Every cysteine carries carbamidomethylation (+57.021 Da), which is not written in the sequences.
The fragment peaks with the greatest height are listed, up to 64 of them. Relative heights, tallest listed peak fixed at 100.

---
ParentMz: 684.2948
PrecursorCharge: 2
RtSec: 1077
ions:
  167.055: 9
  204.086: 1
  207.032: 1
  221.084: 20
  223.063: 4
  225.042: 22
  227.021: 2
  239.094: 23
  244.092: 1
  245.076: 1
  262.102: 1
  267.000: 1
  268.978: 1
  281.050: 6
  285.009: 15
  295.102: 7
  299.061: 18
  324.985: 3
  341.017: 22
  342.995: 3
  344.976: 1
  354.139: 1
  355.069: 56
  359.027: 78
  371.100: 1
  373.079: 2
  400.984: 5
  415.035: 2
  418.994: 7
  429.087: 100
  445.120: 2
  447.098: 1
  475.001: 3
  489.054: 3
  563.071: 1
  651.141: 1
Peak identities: 262.102 = y2, 245.076 = y2-NH3, 244.092 = y2-H2O, 354.139 = b3-NH3
Plausible peptides:
1) QQNAQGGFSSTQD (confidence 0.60)
2) none of these (confidence 0.40)

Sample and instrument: Digestion: trypsin. Dissociation method: HCD.